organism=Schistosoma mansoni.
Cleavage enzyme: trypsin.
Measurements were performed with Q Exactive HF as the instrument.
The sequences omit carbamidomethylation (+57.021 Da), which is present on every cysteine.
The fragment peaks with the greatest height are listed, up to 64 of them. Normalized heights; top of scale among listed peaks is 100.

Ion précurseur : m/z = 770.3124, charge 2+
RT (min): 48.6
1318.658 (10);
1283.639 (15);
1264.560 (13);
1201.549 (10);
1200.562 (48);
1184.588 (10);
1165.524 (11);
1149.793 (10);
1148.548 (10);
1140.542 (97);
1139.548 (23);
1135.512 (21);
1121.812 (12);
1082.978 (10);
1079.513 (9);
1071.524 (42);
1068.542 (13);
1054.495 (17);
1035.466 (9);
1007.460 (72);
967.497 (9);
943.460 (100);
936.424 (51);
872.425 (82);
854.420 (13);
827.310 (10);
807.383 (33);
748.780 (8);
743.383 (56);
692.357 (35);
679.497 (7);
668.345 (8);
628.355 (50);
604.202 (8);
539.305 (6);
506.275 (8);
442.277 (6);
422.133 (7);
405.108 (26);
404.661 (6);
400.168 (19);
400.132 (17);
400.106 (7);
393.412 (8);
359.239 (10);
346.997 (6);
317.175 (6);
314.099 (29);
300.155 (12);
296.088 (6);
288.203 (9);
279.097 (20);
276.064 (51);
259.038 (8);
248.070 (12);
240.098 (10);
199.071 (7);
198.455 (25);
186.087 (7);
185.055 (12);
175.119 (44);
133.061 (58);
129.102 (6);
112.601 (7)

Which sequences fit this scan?
DCEQAEDWM(+15.99)AIR
Conf.: firm

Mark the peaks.
175.119 -> y1; 288.203 -> y2; 359.239 -> y3; 506.275 -> y4; 692.357 -> y5; 807.383 -> y6; 936.424 -> y7; 1007.460 -> y8; 1135.512 -> y9; 1264.560 -> y10; 276.064 -> b2; 405.108 -> b3; 604.202 -> b5; 442.277 -> y4-CH4SO; 628.355 -> y5-CH4SO; 743.383 -> y6-CH4SO; 872.425 -> y7-CH4SO; 943.460 -> y8-CH4SO; 1071.524 -> y9-CH4SO; 1200.562 -> y10-CH4SO; 248.070 -> a2

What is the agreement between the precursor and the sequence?
A theoretical m/z of 770.3138 puts the error at -1.8 ppm.